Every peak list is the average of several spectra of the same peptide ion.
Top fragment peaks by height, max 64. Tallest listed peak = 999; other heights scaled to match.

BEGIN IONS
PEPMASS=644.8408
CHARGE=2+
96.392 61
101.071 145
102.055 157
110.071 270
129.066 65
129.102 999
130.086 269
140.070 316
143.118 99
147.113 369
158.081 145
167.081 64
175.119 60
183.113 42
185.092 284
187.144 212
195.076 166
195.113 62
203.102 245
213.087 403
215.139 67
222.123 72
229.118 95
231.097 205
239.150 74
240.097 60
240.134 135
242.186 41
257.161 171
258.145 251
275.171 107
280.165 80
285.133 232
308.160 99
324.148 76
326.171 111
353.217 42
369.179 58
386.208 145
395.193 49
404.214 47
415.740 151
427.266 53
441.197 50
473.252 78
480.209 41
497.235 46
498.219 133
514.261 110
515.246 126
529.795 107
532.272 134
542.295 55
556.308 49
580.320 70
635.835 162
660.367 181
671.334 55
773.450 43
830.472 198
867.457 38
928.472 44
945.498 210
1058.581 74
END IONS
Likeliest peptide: ETLDGLKQEQK, 99%
Modified residues: none
Explained intensity: 68%
Backbone bonds with an ion: 10 of 10
Order taken from the database: none
Peaks accounted for:
ion	m/z
Q immonium	101.071
a1	102.055
y1-18	129.102
y1-17	130.086
y1	147.113
int. TL-28	187.144
a2	203.102
b2-18	213.087
int. TL	215.139
int. LD	229.118
b2	231.097
int. LK	242.186
y2-18	257.161
y2-17	258.145
y2	275.171
b3-18	326.171
y3-18	386.208
y3	404.214
y7^2	415.740
int. GLKQ	427.266
b4-18	441.197
y8^2	473.252
b5-18	498.219
y4-18	514.261
y4-17	515.246
y9^2	529.795
y4	532.272
y10^2	580.320
prec-18^2	635.835
y5	660.367
y6	773.450
y7	830.472
b8-18	867.457
y8-17	928.472
y8	945.498
y9	1058.581

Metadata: Species of origin: Escherichia coli. For these spectra the fragmentation method was HCD.